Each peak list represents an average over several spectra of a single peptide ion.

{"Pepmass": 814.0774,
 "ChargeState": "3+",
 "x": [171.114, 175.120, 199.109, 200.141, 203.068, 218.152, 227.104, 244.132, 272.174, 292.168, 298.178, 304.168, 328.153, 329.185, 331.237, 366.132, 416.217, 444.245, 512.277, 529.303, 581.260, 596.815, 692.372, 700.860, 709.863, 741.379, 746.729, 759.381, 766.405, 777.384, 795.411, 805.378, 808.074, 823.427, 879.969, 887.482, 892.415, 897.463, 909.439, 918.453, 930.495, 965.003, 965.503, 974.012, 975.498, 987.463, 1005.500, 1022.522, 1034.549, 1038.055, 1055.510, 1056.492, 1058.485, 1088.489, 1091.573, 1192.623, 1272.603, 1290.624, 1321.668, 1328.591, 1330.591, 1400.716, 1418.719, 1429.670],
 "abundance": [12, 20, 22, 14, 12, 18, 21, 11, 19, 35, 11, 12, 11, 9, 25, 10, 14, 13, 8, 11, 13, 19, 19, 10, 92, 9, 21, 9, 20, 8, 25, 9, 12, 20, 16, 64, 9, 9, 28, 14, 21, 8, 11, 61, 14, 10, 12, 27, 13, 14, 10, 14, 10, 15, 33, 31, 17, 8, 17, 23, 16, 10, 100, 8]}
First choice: SDYKSTLNLPETGFPMRGDLAK
Probability correct: 99%
Modifications: none
Chemical formula: C107H170N28O35S
Theoretical neutral mass: 2439.2104 Da
Bonds covered: 15 of 21
Protein: Isoleucine--tRNA ligase (ileS, P00956)
Protein positions: 2-23
Order not shown by the fragments: S1-D2, P15-D19, A21-K22
Peak identities: y2 218.152; y3 331.237; y8 887.482; y8(2+) 444.245; y9 1034.549; y10 1091.573; y11 1192.623; y11(2+) 596.815; y12 1321.668; y13 1418.719; y13(2+) 709.863; y14(2+) 766.405; y15(2+) 823.427; y16(2+) 879.969; y17(2+) 930.495; y18(2+) 974.012; y19(2+) 1038.055; y19(3+) 692.372; y20(3+) 746.729; b2 203.068; b3 366.132; b5 581.260; b8 909.439; b9 1022.522; b14(2+) 777.384; b19(2+) 1055.510; y2-18 200.141; y13-18 1400.716; y13-18(2+) 700.860; y18-18(2+) 965.003; y18-17(2+) 965.503; b8-17 892.415; b9-17 1005.500; precursor-18(3+) 808.074; int(PE-28) 199.109; int(PE) 227.104; int(YK) 292.168; int(PET) 328.153; int(TLN) 329.185; int(STLN) 416.217

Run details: The sample was taken from Escherichia coli. Tandem mass spectra were obtained by HCD.